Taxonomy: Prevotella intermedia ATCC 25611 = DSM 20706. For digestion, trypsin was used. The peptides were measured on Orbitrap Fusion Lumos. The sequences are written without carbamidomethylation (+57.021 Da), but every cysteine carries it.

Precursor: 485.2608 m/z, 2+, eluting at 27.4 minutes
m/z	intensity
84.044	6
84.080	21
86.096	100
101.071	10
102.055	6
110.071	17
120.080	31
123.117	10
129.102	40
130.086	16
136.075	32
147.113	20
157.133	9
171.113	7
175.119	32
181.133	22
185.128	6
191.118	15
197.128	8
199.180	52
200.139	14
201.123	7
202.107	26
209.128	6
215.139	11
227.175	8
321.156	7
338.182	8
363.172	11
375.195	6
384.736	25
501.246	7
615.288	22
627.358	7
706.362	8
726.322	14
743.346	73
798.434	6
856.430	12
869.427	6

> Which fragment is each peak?
imm. Q-NH3 at 84.044 | imm. L/I at 86.096 | imm. Q at 101.071 | imm. Y at 136.075 | y1 at 175.119 | a2 at 199.180 | b2 at 227.175 | y2-NH3 at 321.156 | y2 at 338.182 | y3 at 501.246 | y4 at 615.288 | y5-NH3 at 726.322 | y5 at 743.346 | y6 at 856.430

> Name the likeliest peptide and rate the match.
  LIQNYYR [confident]

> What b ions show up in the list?
b2.

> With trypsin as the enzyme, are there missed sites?
No.

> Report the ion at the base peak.
m/z 86.096: imm. L/I, the immonium ion of leucine or isoleucine.

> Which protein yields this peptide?
NADH dehydrogenase (Ubiquinone) chain D (CTI18_11010, A0A0T7APS9), residues 308 to 314; it is shared, with other genes numbering 11.